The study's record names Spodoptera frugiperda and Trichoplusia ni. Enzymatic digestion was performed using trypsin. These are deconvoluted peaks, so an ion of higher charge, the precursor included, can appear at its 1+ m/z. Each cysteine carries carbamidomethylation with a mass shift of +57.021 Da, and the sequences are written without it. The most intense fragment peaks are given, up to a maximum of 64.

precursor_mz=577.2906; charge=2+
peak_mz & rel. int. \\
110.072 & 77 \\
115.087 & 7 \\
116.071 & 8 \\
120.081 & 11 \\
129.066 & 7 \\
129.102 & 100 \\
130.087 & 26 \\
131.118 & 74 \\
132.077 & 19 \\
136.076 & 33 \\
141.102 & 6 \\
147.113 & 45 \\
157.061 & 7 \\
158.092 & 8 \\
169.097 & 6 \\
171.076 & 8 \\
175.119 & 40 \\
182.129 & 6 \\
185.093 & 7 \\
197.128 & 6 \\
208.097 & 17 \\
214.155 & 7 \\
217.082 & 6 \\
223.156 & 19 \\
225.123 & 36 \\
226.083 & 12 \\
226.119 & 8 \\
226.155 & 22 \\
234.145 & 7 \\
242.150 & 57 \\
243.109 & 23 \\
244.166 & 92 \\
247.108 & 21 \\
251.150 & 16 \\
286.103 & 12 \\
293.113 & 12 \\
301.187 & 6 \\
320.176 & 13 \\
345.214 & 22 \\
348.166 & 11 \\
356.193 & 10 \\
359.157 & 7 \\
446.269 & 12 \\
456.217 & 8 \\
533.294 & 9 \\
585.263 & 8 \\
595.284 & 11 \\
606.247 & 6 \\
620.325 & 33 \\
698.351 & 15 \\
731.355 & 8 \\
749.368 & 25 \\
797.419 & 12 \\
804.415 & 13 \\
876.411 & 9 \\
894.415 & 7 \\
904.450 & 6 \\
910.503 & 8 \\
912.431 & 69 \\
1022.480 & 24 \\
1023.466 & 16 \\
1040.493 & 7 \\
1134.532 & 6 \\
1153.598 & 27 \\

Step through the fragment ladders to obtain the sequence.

Precursor: m/z 577.2906; charge: 2+; neutral mass: 1152.567 Da.

y series (read from the C-terminus; start 19.018, water plus a proton):
y1 147.113: +128.095 = K
y2 244.166: +97.053 = P
y3 345.214: +101.048 = T
y5 533.294: +188.080 = a gap, perhaps G + M, or S + T
y6 620.325: +87.031 = S
y7 749.368: +129.043 = E
y8 912.431: +163.063 = Y
y9 1040.493: +128.062 = Q
Between the last y ion and the whole peptide (MH+): 113.08 = L/I

From these steps alone: LQYES(188.080 Da)TPK. L = Leu or Ile.

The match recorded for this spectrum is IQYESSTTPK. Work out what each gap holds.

188.080: ST, 188.080 by calculation
Peptide mass: 1152.566 Da (calculated).

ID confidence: very strong
Matched peaks:
129.10  y1-H2O
244.17  y2
912.43  y8
242.15  b2
147.11  y1
225.12  b2-NH3
620.33  y6
136.08  Y immonium
130.09  y1-NH3
749.37  y7
1022.48  y9-H2O
345.21  y3
226.16  y2-H2O
1023.47  y9-NH3
293.11  int(YE)
533.29  y5
731.36  y7-H2O
214.16  a2
1040.49  y9
894.42  y8-H2O
217.08  int(ES)